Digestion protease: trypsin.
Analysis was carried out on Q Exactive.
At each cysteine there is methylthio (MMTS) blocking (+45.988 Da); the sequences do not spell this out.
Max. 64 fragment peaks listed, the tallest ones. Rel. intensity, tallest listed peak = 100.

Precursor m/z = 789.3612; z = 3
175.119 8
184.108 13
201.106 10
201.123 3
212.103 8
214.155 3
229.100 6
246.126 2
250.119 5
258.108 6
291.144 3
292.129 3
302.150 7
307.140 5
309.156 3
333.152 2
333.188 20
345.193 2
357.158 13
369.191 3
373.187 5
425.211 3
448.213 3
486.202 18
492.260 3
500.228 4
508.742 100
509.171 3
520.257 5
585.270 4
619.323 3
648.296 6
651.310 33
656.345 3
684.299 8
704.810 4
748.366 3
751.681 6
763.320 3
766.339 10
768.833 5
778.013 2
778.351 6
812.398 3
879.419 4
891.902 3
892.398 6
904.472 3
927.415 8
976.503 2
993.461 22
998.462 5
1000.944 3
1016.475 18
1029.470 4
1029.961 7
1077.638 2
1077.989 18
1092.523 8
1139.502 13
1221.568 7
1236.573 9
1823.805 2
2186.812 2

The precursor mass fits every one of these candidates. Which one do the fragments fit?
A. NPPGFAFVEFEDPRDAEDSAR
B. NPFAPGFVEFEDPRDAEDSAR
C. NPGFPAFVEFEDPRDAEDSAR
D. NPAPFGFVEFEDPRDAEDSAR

Best fit: A

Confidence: confident, 99%
Assignments:
175.119,y1
184.108,a2
212.103,b2
291.144,b3-H2O
292.129,b3-NH3
302.150,PGF internal
309.156,b3
333.188,y3
369.191,DPR internal
373.187,PGFA internal
448.213,y4
500.228,y9-NH3^2
508.742,y9^2
520.257,PGFAF internal
619.323,PGFAFV internal
648.296,y6
684.299,PRDAED internal
763.320,y7
768.833,y13^2
891.902,y15^2
892.398,y15^2 iso1
927.415,y16^2
998.462,y9-H2O
1000.944,y17^2
1016.475,y9
1029.470,y18^2
1077.989,y19^2